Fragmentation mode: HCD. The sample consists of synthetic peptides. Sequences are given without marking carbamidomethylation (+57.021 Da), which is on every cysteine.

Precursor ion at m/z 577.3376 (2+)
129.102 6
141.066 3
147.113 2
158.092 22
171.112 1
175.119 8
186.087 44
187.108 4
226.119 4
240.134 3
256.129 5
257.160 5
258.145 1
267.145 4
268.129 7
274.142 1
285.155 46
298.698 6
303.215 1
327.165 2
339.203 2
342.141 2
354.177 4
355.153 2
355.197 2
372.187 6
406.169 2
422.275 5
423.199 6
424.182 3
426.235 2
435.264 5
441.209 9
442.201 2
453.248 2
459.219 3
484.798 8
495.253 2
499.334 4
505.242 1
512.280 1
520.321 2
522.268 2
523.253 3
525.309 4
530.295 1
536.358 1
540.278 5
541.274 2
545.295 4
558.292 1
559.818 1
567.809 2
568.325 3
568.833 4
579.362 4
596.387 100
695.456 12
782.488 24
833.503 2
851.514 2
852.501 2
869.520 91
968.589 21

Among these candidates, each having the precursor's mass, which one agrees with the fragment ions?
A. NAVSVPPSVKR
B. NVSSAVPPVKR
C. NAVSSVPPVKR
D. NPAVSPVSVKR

C - NAVSSVPPVKR. Number of matched b and y ions: 11 for A, 9 for B, 17 for C and 3 for D.

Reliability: 0.99
Peak identities:
- a2, 158.092
- internal AV, 171.112
- y1, 175.119
- b2, 186.087
- internal VS, 187.108
- internal AVS-18, 240.134
- internal VSS-18, 256.129
- a3, 257.160
- internal AVS, 258.145
- b3-18, 267.145
- b3-17, 268.129
- internal VSS, 274.142
- b3, 285.155
- y5(2+), 298.698
- y2, 303.215
- b4-18, 354.177
- b4, 372.187
- internal PPVK, 422.275
- y8(2+), 435.264
- b5-18, 441.209
- b5, 459.219
- y9(2+), 484.798
- y4, 499.334
- y10(2+), 520.321
- a6, 530.295
- b6-18, 540.278
- b6, 558.292
- y5-17, 579.362
- y5, 596.387
- y6, 695.456
- y7, 782.488
- y8-18, 851.514
- y8-17, 852.501
- y8, 869.520
- y9, 968.589